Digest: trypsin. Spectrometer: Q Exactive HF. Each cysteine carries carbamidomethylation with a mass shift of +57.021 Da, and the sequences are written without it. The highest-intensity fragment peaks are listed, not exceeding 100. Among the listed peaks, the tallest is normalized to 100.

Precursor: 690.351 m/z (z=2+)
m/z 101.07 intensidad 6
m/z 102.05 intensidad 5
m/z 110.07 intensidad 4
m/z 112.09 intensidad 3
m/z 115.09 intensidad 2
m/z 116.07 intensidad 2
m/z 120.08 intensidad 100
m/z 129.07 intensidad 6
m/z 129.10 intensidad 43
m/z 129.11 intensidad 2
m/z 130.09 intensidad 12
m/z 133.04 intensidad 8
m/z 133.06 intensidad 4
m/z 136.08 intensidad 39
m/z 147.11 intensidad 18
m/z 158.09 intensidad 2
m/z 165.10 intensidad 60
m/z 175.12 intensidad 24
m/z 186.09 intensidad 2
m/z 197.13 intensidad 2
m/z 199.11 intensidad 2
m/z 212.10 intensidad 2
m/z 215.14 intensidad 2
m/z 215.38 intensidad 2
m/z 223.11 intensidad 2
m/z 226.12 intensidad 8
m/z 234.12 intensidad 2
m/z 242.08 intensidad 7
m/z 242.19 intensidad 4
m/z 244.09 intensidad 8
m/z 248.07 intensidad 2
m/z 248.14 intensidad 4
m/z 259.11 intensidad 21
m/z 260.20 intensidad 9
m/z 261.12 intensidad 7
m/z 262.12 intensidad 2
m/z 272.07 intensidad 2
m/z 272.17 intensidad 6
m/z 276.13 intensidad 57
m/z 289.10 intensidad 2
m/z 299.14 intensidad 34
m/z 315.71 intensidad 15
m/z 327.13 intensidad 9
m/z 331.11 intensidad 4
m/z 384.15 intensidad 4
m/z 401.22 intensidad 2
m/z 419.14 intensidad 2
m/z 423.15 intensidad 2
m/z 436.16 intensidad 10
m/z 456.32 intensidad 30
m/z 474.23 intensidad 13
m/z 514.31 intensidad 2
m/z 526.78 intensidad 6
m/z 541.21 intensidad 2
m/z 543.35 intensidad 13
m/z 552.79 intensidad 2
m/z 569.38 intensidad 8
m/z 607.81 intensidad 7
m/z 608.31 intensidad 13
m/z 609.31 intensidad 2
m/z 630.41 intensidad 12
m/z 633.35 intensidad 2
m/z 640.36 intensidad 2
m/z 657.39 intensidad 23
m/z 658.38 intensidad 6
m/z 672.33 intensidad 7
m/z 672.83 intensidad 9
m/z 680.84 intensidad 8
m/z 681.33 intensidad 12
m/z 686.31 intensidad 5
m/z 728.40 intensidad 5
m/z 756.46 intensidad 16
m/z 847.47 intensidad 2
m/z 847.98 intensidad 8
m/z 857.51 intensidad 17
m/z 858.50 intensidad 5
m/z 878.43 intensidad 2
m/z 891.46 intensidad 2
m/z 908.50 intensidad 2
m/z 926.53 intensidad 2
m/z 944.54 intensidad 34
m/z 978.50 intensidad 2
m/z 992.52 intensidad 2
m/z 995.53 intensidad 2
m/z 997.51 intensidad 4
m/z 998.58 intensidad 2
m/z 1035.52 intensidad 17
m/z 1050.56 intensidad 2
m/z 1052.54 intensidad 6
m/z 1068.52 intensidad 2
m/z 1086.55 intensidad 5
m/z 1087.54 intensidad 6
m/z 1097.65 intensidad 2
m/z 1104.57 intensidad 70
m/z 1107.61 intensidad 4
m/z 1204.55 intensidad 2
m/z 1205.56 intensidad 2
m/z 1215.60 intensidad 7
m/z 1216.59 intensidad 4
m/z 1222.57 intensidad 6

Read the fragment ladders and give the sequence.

A precursor at m/z 690.351 with charge 2+ means a neutral mass of 1378.687 Da.

y ladder (C-terminus first), start = water + proton (19.018):
y1 147.11: +128.09 = K
y2 260.20: +113.09 = L/I
y4 456.32: +196.12 = possibly P + V (order not shown)
y5 543.35: +87.03 = S
y6 657.39: +114.04 = N
y7 756.46: +99.07 = V
y8 857.51: +101.05 = T
y9 944.54: +87.03 = S
y10 1104.57: +160.03 = C(+57.02)
Difference between MH+ and the last y ion: 275.12 = possibly F + Q, or K + M(+15.99) (order not shown)

For the b series, read from the N-terminus and start from a proton (1.007):
b2 276.13: +275.12 = possibly F + Q, or K + M(+15.99) (order not shown)
b3 436.16: +160.03 = C(+57.02)

So far the sequence reads <gap 275.12>CSTVNS<gap 196.12>LK, with masses in place of the unread parts. Each L may be isoleucine.

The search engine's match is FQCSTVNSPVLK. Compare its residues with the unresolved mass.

FQ weighs 275.127, for the gap of 275.12.
PV weighs 196.121, for the gap of 196.12.
The peptide's calculated mass is 1378.691 Da.

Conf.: 99%
Fragment matches: 101.07 immonium Q; 120.08 immonium F; 129.10 y1-H2O; 130.09 y1-NH3; 133.04 immonium C(cam); 147.11 y1; 197.13 int. PV; 242.19 y2-H2O; 248.07 int. CS; 248.14 a2; 259.11 b2-NH3; 260.20 y2; 276.13 b2; 289.10 int. QC; 419.14 b3-NH3; 436.16 b3; 456.32 y4; 543.35 y5; 552.79 y10++; 607.81 y11-H2O++; 608.31 y11-NH3++; 640.36 y6-NH3; 657.39 y6; 756.46 y7; 857.51 y8; 926.53 y9-H2O; 944.54 y9; 1087.54 y10-NH3; 1104.57 y10